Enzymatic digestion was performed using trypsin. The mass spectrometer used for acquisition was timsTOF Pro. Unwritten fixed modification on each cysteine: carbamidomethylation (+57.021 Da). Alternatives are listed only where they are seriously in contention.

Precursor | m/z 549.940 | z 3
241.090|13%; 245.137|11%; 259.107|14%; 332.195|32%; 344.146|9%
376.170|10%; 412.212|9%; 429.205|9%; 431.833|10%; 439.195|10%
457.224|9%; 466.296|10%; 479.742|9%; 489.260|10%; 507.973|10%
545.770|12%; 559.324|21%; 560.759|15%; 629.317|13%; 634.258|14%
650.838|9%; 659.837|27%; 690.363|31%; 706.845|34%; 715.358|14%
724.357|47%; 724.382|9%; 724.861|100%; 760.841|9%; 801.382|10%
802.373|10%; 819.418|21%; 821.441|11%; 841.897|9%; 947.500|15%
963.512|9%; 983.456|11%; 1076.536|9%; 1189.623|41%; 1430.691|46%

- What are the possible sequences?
  SIEELEKEMLNGQK - confident, 99%

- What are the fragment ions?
  332.195 -> y3, 429.205 -> y4-17, 479.742 -> b8^2+, 559.324 -> y5, 650.838 -> y11-18^2+, 659.837 -> y11^2+, 690.363 -> y6, 715.358 -> y12-18^2+, 724.357 -> y12^2+, 801.382 -> y7-18, 802.373 -> y7-17, 819.418 -> y7, 947.500 -> y8, 1076.536 -> y9, 1189.623 -> y10, 1430.691 -> y12-17

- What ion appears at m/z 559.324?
  m/z 559.324 = y5; the last 5 residues (LNGQK), charge 1+.